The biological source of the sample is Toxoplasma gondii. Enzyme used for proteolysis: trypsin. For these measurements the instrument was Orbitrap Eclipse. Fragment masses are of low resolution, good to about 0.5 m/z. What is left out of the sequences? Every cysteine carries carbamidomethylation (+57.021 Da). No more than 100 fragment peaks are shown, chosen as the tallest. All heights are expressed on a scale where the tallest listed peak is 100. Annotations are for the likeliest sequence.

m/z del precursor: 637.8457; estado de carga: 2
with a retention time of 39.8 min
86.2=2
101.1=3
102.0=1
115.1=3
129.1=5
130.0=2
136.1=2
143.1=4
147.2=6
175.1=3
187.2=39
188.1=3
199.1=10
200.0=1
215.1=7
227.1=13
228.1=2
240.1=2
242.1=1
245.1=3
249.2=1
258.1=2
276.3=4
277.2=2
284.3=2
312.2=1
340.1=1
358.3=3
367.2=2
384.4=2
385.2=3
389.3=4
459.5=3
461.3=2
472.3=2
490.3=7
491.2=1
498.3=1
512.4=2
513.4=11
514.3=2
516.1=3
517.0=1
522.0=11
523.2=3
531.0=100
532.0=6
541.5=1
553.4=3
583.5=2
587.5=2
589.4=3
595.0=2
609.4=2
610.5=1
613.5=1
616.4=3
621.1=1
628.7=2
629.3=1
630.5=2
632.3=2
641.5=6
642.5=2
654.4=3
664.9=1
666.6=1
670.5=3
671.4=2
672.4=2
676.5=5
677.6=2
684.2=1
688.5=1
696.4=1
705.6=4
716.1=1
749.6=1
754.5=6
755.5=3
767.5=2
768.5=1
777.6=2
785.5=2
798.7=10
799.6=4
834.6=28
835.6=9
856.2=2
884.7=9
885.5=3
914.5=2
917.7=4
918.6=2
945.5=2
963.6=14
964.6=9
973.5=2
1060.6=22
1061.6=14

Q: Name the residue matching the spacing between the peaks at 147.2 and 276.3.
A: Gap 129.1: glutamate (E), residue mass 129.0.

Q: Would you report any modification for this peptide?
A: The answer is no.

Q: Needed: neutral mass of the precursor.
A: Applying (m/z − 1.00728) × 2 yields 1273.677 Da.

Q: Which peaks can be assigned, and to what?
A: 86.2: imm. L/I; 129.1: y1-H2O; 147.2: y1; 187.2: a2; 215.1: b2; 276.3: y2; 284.3: a3; 389.3: y3; 490.3: y4; 491.2: y4 13C; 522.0: y10-H2O++; 531.0: y10++; 589.4: y5; 676.5: y6; 677.6: y6 13C; 785.5: b8; 834.6: y8; 835.6: y8 13C; 945.5: y9-H2O; 963.6: y9; 964.6: y9 13C; 1060.6: y10; 1061.6: y10 13C

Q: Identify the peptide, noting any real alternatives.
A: TLPEGTSVTLEK [0.99]

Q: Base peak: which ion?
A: It is y10++ at m/z 531.0: the last 10 residues (PEGTSVTLEK), charge 2+.

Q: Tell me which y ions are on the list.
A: y1, y2, y3, y4, y5, y6, y8, y9 and y10.

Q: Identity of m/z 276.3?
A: The identity of the m/z 276.3 peak is y2: the last 2 residues (EK), charge 1+.